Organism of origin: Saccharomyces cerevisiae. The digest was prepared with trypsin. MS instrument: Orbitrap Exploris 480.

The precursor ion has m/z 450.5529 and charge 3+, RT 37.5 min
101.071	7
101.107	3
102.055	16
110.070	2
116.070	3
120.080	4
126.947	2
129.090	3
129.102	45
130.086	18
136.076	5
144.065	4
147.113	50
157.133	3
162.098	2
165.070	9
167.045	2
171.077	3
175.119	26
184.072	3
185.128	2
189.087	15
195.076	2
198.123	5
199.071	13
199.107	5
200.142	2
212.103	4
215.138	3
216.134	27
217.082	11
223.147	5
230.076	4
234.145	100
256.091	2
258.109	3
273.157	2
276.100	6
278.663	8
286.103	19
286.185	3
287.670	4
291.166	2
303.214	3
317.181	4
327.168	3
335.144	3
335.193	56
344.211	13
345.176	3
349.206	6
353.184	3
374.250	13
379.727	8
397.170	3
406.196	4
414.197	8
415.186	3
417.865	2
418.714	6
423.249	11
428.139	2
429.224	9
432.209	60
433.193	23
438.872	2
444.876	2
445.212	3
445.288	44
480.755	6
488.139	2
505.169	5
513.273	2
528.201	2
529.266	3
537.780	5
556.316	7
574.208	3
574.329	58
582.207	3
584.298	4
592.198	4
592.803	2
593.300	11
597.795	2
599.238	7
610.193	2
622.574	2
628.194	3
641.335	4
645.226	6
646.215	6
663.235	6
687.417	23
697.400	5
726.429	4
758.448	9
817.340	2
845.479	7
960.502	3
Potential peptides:
  M[Oxidation]QNDSALEAAKR | 99%
Molecular formula: C53H92N18O21S | Error: -2.7 ppm | Matched intensity: 37% | Backbone bonds with an ion: 10 of 11 | From protein: Mitochondrial dicarboxylate transporter (DIC1, Q06143) | Position in protein: 133-144 | Species: Saccharomyces cerevisiae | Stretches of unproven order: M1-Q2
Assigned peaks:
mz,ion
101.071,immonium Q
101.107,immonium K
102.055,immonium E
175.119,y1
212.103,b2-CH4SO
223.147,y4²⁺
276.100,b2
278.663,y5-H2O²⁺
286.185,y2-NH3
287.670,y5²⁺
303.214,y2
344.211,y6²⁺
374.250,y3
379.727,y7²⁺
423.249,y8²⁺
429.224,precursor-CH4SO³⁺
444.876,precursor-NH3³⁺
445.212,precursor-NH3³⁺ 13C
445.288,y4
480.755,y9²⁺
488.139,b4-NH3
505.169,b4
528.201,b5-CH4SO
529.266,y10-NH3²⁺
537.780,y10²⁺
556.316,y5-H2O
574.329,y5
592.198,b5
592.803,y11-H2O²⁺
593.300,y11-NH3²⁺
599.238,b6-CH4SO
645.226,b6-H2O
646.215,b6-NH3
663.235,b6
687.417,y6
758.448,y7
845.479,y8
960.502,y9